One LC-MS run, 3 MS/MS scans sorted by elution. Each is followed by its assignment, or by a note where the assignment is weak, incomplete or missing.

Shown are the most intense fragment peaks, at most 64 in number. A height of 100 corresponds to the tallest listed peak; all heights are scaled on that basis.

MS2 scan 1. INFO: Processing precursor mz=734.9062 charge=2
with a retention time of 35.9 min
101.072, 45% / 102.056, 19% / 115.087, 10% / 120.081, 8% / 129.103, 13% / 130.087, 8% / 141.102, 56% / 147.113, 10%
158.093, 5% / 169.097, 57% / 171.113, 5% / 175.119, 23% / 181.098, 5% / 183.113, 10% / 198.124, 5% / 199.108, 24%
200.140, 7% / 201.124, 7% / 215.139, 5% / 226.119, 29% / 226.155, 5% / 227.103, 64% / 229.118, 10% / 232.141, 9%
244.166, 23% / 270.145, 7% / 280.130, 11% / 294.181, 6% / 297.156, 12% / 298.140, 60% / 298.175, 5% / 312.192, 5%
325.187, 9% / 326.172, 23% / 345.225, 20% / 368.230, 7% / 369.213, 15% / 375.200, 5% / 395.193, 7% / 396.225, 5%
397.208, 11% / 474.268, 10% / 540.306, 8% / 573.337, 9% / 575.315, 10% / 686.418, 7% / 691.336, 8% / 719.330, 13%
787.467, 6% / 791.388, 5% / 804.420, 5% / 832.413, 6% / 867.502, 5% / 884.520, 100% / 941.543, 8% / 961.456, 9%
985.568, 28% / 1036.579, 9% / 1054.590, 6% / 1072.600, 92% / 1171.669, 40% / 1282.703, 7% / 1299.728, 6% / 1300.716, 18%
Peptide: no peptide assigned
A peptide near this m/z would explain some peaks: APQVSTPTLVEIGR, 2+, precursor 734.41. Ions: b2 169.10, y1 175.12, y2 232.14, b3 297.16, y3 345.23, b4 396.23, y4 474.27, y5 573.34, y6 686.42, y7 787.47, y8 884.52, y9 985.57, y10 1072.60, y11 1171.67, y12 1299.73

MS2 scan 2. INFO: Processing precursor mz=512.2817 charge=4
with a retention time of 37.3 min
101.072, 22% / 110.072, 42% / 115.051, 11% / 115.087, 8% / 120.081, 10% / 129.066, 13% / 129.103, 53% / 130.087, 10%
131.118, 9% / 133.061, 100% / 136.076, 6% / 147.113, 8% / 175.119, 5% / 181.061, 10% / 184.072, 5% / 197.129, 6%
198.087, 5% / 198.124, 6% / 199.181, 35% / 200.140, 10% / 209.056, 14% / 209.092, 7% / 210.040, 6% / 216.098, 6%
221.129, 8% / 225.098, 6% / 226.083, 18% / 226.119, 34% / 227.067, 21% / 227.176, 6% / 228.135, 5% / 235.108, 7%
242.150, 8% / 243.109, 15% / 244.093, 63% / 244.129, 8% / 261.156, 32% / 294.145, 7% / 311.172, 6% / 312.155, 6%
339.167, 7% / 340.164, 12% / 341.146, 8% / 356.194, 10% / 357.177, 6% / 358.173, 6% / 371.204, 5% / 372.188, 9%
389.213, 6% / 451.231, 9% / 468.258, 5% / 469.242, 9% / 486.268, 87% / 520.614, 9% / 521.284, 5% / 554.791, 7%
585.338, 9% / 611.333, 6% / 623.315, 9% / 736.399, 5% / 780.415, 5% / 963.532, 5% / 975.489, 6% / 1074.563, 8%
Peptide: DQLIQNLLKEEHVPQNK (prob. 99%)
Elemental formula: C89H148N26O29
Backbone bonds with an ion: 9 of 16
Residues whose order the peaks leave open: D1-Q2, I4-L7, K9-H12
Peak identities: [(486.27, "y4"), (244.09, "b2"), (129.10, "y1-H2O"), (110.07, "H immonium"), (261.16, "y2"), (101.07, "Q immonium"), (227.07, "b2-NH3"), (226.08, "b2-H2O"), (340.16, "int(PQN)"), (356.19, "int(IQN)"), (130.09, "y1-NH3"), (585.34, "y5"), (469.24, "y4-NH3"), (372.19, "y3-NH3"), (147.11, "y1"), (244.13, "y2-NH3"), (339.17, "b3-H2O"), (554.79, "y9 2+"), (216.10, "a2"), (357.18, "b3"), (611.33, "y10 2+"), (389.21, "y3"), (468.26, "y4-H2O"), (371.20, "y3-H2O"), (780.42, "y13-NH3 2+")]

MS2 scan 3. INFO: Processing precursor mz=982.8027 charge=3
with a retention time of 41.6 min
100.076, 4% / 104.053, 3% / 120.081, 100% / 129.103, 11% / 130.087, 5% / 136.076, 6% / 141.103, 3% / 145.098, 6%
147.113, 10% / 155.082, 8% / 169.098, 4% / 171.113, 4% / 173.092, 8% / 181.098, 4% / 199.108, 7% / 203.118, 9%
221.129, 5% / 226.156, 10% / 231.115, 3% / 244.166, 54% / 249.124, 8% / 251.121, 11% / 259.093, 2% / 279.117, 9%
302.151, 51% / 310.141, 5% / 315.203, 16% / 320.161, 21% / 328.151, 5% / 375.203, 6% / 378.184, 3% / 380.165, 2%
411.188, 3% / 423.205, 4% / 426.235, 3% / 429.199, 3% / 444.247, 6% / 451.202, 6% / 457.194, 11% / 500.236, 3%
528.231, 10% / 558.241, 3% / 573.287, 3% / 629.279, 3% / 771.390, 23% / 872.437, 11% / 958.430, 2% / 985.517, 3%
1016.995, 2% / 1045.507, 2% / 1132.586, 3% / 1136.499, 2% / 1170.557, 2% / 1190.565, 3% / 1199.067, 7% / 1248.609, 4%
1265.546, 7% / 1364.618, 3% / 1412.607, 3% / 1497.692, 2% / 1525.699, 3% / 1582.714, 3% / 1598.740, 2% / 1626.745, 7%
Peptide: ATFMVGSYGPRPEEYEFLTPTEEAPK (prob. 99%)
Elemental formula: C134H196N30O43S
Backbone bonds with an ion: 16 of 25
Residues whose order the peaks leave open: A1-T2, S7-Y8, P10-E16, P20-T21
Peak identities: [(120.08, "F immonium"), (244.17, "y2"), (302.15, "b3-H2O"), (771.39, "y7"), (320.16, "b3"), (315.20, "y3"), (129.10, "y1-H2O"), (457.19, "int(PTEE)"), (251.12, "int(FM-CO)"), (872.44, "y8"), (226.16, "y2-H2O"), (528.23, "int(PTEEA)"), (147.11, "y1"), (279.12, "int(FM)"), (155.08, "b2-H2O"), (173.09, "b2"), (249.12, "int(TF)"), (199.11, "int(TP)"), (1199.07, "y21 2+"), (444.25, "y4"), (136.08, "Y immonium"), (451.20, "b4"), (145.10, "a2"), (310.14, "int(PTE-H2O)"), (328.15, "int(PTE)"), (130.09, "y1-NH3"), (221.13, "int(TF-CO)"), (169.10, "int(AP)"), (1248.61, "y22 2+"), (181.10, "int(TP-H2O)"), (171.11, "int(TP-CO)"), (423.21, "a4"), (573.29, "y5"), (231.12, "int(MV)"), (1190.57, "y21-NH3 2+"), (985.52, "y9"), (104.05, "M immonium"), (1132.59, "y10"), (378.18, "int(FMV)"), (426.24, "y4-H2O"), (429.20, "int(TPTE)"), (141.10, "int(AP-CO)"), (259.09, "int(EE)"), (1170.56, "y20 2+"), (380.17, "int(TFM)"), (1045.51, "y18 2+"), (1017.00, "y17 2+")]

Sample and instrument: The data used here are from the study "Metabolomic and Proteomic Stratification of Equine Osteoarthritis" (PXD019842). Source species: Equus caballus. Conditions of this sample: material: synovial fluid; extract: native (no depletion). Proteins were digested with trypsin. Instrument used: Q Exactive.